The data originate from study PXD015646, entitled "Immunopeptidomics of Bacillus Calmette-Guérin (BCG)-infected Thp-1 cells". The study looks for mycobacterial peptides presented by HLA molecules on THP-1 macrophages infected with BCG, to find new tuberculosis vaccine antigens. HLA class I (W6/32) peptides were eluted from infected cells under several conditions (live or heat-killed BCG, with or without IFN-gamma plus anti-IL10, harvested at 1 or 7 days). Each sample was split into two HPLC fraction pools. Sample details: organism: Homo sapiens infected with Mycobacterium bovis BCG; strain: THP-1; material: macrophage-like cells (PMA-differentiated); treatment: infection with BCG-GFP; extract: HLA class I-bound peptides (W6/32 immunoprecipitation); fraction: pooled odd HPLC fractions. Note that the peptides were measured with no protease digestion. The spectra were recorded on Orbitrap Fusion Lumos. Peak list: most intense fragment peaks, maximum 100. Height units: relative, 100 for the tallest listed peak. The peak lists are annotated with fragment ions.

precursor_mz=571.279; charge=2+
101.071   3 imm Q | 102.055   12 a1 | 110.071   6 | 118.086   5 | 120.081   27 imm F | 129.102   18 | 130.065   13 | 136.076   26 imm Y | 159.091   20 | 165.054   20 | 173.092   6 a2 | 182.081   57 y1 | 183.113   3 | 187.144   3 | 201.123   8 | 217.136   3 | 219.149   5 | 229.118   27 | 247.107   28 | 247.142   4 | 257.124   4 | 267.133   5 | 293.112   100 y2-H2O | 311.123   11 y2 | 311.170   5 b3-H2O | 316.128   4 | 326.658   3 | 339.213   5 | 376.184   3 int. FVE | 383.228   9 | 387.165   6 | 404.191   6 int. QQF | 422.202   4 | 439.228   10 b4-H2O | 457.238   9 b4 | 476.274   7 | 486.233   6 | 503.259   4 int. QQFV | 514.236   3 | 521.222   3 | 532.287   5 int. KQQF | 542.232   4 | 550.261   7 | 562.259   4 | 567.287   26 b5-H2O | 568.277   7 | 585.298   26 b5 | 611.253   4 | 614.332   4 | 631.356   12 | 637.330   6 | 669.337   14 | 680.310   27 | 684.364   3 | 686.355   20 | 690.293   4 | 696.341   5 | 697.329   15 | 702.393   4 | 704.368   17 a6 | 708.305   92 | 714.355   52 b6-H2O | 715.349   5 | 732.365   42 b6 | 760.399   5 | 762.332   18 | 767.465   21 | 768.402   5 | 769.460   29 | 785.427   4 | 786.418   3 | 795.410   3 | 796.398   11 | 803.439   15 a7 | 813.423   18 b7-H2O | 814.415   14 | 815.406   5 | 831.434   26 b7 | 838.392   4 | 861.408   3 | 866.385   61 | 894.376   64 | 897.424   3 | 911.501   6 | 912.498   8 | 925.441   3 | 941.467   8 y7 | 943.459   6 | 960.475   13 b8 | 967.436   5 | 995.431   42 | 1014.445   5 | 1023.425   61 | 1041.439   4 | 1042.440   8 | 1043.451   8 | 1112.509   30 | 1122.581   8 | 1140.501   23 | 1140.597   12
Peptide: EAKQQFVEY
Confidence: almost certain
Mods: none
Elemental formula: C52H76N12O17
Bonds covered: 6 of 8
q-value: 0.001
Observed mass: 1140.543 Da